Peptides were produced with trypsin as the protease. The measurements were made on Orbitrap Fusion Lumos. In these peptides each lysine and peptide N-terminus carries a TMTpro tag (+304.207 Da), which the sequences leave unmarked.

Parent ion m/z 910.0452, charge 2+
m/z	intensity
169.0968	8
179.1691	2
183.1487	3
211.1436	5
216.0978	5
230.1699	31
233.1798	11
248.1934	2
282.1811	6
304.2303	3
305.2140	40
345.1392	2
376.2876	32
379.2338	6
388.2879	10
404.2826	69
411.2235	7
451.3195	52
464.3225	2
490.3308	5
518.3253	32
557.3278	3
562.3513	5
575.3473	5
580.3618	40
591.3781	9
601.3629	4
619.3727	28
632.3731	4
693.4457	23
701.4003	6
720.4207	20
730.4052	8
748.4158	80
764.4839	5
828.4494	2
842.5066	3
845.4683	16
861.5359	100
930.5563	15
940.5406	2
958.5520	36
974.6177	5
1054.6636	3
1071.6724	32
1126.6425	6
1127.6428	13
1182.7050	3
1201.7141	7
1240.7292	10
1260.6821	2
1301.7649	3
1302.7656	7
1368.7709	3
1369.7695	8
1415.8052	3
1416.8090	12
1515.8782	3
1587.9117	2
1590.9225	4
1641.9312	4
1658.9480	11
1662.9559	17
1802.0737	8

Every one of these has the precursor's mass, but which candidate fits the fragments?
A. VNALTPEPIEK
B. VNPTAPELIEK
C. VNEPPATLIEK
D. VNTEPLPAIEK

Choice D, VNTEPLPAIEK. Count the b and y ions that match: 9 for A, 9 for B, 9 for C and 17 for D.

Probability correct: 99%
Peak assignments: 169.10 [int. PA], 183.15 [int. PL-CO], 211.14 [int. PL], 216.10 [int. NT], 282.18 [int. LPA], 305.21 [cleaved tag], 345.14 [int. NTE], 376.29 [a1], 379.23 [int. PLPA], 404.28 [b1], 411.22 [int. PAIE], 451.32 [y1], 490.33 [a2], 518.33 [b2], 562.35 [y2-H2O], 580.36 [y2], 591.38 [a3], 601.36 [b3-H2O], 619.37 [b3], 693.45 [y3], 720.42 [a4], 730.41 [b4-H2O], 748.42 [b4], 764.48 [y4], 828.45 [b5-NH3], 845.47 [b5], 861.54 [y5], 930.56 [a6], 940.54 [b6-H2O], 958.55 [b6], 974.62 [y6], 1071.67 [y7], 1126.64 [b8], 1182.71 [y8-H2O], 1301.76 [y9], 1368.77 [b10], 1415.81 [y10]